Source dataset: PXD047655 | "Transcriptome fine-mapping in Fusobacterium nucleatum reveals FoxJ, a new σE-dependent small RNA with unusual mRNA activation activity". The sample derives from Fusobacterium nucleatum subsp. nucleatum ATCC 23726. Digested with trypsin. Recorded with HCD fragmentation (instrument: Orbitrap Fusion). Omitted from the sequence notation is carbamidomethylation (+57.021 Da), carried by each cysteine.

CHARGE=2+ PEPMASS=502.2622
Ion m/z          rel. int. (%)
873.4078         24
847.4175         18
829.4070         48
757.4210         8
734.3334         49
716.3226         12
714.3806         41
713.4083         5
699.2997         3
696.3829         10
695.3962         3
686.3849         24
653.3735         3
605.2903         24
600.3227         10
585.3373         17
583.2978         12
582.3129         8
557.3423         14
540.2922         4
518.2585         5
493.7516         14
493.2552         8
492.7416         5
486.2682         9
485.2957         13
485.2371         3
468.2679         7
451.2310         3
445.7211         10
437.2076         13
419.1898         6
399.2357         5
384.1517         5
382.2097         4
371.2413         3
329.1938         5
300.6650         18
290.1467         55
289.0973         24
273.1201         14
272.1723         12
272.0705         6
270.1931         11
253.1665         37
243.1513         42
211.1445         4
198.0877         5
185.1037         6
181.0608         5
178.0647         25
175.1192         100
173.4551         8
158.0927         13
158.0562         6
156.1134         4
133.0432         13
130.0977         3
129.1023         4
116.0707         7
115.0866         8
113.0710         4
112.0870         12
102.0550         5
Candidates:
  IRESVEDR (confidence 99%)
Modifications: none
Elemental formula: C40H70N14O16
Theoretical neutral mass: 1002.5094 Da
Explained intensity: 64%
Backbone bonds with an ion: 7 of 7
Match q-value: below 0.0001
Source protein: Adenylosuccinate synthetase (purA, O68581)
Position in protein: 114-121
Species: Fusobacterium nucleatum
Order not fixed by the main ion series: none
Assignments: 102.06 is E immonium | 112.09 is R-NH3 immonium | 158.09 is y1-NH3 | 175.12 is y1 | 253.17 is b2-NH3 | 270.19 is b2 | 273.12 is y2-NH3 | 290.15 is y2 | 371.24 is a3 | 382.21 is b3-NH3 | 399.24 is b3 | 419.19 is y3 | 437.21 is y7-NH3++ | 445.72 is y7++ | 486.27 is b4 | 493.26 is parent-H2O++ | 493.75 is parent-NH3++ | 518.26 is y4 | 557.34 is a5 | 585.34 is b5 | 605.29 is y5 | 686.38 is a6 | 714.38 is b6 | 716.32 is y6-H2O | 734.33 is y6 | 829.41 is b7 | 873.41 is y7-NH3